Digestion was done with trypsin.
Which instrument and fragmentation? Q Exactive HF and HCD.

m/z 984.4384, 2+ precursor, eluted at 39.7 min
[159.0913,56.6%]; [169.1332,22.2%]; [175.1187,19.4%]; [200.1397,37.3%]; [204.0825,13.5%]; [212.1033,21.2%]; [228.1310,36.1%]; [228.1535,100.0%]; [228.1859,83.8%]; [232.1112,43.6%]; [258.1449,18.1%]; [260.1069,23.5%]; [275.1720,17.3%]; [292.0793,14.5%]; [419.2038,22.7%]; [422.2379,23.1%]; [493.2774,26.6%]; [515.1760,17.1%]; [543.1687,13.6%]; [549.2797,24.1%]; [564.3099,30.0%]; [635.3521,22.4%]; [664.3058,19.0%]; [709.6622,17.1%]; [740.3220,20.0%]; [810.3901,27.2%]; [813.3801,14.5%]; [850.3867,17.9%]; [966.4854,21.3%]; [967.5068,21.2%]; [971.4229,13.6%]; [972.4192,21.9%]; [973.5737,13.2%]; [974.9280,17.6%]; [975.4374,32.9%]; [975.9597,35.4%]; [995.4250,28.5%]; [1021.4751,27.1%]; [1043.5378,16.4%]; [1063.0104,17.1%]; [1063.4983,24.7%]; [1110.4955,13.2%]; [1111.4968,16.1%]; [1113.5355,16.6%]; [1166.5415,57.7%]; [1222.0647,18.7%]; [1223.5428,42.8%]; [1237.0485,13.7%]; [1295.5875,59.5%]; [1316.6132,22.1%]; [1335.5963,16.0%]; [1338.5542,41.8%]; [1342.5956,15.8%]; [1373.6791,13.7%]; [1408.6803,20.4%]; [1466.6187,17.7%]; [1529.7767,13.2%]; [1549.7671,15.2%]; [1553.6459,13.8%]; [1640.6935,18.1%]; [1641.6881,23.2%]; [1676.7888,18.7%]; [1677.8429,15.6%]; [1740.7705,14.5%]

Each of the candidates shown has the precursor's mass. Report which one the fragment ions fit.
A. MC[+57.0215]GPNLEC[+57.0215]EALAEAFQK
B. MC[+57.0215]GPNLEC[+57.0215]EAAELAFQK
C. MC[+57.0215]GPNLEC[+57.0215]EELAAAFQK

MC[+57.0215]GPNLEC[+57.0215]EELAAAFQK (C).

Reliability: 99%
Peak labels: 258.14 y2-NH3, 275.17 y2, 292.08 b2, 422.24 y3, 493.28 y4, 543.17 b5-NH3, 564.31 y5, 635.35 y6, 810.39 y14^2, 975.44 precursor-H2O^2, 1166.54 y10, 1295.59 y11, 1408.68 y12, 1676.79 y15